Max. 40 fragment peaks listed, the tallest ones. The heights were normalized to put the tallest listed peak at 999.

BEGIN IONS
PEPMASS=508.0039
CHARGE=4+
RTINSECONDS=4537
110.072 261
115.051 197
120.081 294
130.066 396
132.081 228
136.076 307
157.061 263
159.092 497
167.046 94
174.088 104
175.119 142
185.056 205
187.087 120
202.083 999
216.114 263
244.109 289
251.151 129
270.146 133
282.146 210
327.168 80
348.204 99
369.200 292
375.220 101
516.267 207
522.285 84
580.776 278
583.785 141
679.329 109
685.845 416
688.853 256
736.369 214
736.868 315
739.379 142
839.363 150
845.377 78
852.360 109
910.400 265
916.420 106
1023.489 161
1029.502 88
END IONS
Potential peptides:
1) SNLGWTPLHLAC(cam)YFGHR 0.99
Theoretical neutral mass: 2027.9788 Da | Mass error: +3.8 ppm | Share of listed intensity explained: 68% | Organism: Homo sapiens | Observed mass: 2027.986 Da
Fragment ions: 110.072 immonium H, 120.081 immonium F, 136.076 immonium Y, 159.092 immonium W, 174.088 a2, 175.119 y1, 185.056 b2-NH3, 202.083 b2, 216.114 internal GW-CO, 244.109 internal GW, 251.151 internal LH, 348.204 internal PLH, 369.200 y3, 516.267 y4, 580.776 y9^2, 679.329 y5, 685.845 y11^2, 736.369 y12^2, 736.868 y12^2+i, 839.363 y6, 910.400 y7, 1023.489 y8

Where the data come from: The analysed material came from Homo sapiens. Protease for the digest: trypsin. Fragmentation method: HCD.